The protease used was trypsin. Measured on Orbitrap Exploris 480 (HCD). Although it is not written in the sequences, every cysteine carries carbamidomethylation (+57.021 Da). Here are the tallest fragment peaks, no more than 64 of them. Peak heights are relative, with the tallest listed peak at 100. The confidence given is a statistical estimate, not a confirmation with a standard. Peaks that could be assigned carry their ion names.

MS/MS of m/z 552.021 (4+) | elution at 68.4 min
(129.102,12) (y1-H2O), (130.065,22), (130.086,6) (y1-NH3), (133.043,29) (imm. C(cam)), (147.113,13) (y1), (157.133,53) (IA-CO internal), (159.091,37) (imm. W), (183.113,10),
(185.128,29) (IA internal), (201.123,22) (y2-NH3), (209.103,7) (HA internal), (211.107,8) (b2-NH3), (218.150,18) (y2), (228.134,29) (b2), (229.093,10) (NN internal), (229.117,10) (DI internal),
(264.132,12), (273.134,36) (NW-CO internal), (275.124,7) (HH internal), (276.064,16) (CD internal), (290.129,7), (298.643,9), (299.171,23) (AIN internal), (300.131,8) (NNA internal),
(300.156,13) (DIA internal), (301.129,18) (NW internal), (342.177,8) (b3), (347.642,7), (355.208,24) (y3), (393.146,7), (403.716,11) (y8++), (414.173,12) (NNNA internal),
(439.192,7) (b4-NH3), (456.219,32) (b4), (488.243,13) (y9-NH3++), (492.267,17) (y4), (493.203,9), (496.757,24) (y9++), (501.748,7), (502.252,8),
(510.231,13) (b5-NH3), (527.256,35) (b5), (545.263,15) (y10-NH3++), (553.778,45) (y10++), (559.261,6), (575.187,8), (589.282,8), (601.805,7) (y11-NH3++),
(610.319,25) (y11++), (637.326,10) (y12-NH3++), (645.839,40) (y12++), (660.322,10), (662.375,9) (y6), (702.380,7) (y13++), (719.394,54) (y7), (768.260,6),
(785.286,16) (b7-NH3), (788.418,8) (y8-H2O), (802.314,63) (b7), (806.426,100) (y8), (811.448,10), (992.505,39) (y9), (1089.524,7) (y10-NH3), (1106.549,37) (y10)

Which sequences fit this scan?
LNNNACDIAINWSGGLHHAK
Probability: 99%

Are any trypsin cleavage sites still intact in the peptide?
None were missed.